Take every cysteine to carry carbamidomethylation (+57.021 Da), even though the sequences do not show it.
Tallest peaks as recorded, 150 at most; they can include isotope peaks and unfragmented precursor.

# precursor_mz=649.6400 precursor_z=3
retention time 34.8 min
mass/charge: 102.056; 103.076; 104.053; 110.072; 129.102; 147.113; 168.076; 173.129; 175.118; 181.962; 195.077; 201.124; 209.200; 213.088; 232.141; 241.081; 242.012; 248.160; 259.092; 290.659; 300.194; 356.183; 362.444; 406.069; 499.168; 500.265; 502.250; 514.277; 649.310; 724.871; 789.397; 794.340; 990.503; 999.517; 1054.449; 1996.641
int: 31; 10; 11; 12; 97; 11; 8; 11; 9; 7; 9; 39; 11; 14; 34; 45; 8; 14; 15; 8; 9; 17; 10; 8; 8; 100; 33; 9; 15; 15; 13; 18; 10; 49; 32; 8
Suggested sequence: (-17.03)-QEEEMQAKEDELQKTK (fairly confident, 90%)
Error: +2.2 ppm | Intensity explained: 37% | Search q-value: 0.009 | Protein match: Myosin-11 (MYH11, P35749) | Species: Homo sapiens | Observed mass: 1945.898 Da | Order not fixed by the main ion series: Q1-E2, M5-K8, E9-K14
Interpreted peaks: 129.10 [y1-18], 241.08 [b2], 102.06 [imm E], 724.87 [y12^2], 213.09 [a2], 248.16 [y2], 789.40 [y13^2], 147.11 [y1], 104.05 [imm M], 990.50 [y8], 300.19 [y5-18^2], 499.17 [b4]

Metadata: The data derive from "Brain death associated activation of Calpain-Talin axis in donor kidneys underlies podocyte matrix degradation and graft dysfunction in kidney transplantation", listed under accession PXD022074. Organism of origin: Homo sapiens. Recorded for this sample: run type: fraction series; material: kidney cortex biopsy, pooled; fraction: gel slice 04. Proteolysis: trypsin. Measurements were performed with Q Exactive HF as the instrument.